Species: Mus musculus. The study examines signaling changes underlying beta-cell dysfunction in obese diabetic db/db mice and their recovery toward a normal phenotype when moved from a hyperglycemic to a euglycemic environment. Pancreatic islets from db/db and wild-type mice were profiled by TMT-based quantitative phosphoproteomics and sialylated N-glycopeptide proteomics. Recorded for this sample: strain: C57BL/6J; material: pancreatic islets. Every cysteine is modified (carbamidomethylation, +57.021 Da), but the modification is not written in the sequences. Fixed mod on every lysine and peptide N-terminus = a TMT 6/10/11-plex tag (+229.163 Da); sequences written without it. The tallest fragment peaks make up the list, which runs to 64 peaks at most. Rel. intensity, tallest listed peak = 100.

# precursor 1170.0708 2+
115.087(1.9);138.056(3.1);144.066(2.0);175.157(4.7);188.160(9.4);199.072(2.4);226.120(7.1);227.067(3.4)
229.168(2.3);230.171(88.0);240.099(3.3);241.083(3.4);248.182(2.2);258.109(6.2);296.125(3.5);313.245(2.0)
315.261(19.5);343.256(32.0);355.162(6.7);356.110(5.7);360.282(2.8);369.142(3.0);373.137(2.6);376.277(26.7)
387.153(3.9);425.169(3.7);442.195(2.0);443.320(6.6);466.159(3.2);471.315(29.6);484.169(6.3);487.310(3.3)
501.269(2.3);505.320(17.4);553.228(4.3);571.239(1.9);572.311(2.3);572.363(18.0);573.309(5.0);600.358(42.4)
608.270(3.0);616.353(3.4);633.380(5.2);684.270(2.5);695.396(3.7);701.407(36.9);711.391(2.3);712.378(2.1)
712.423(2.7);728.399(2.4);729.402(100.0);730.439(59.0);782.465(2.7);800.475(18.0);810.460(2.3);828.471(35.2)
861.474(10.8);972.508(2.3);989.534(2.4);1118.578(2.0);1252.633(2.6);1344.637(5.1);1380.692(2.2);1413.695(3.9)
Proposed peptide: LQEEVPS(+79.97)EEQMPQEK
Confidence in the match: 99%
Could also be: none found
PTMs: phosphorylation on S7
Elemental formula: C91[13C]8H162N21[15N]2O37PS
Monoisotopic mass: 2338.1169 Da
Cleavages seen: 12 of 14
From protein: Golgi membrane protein 1 (Golm1, Q91XA2)
Protein positions: 207-221
Neutral mass: 2338.127 Da
Order not shown by the fragments: P6-E8
Annotated peaks: 376.28 (y1), 505.32 (y2), 633.38 (y3), 730.44 (y4), 861.47 (y5), 989.53 (y6), 1118.58 (y7), 343.26 (b1), 471.32 (b2), 600.36 (b3), 729.40 (b4), 828.47 (b5), 487.31 (y2-H2O), 616.35 (y3-NH3), 712.42 (y4-H2O), 972.51 (y6-NH3), 1413.70 (y10-H3PO4), 711.39 (b4-H2O), 712.38 (b4-NH3), 810.46 (b5-H2O), 1252.63 (b9-H3PO4), 1380.69 (b10-H3PO4), 315.26 (a1), 443.32 (a2), 572.36 (a3), 701.41 (a4), 800.48 (a5), 226.12 (int PQ), 240.10 (int QE-H2O), 258.11 (int QE), 355.16 (int PQE), 369.14 (int QEE-H2O), 387.15 (int QEE), 230.17 (cleaved tag)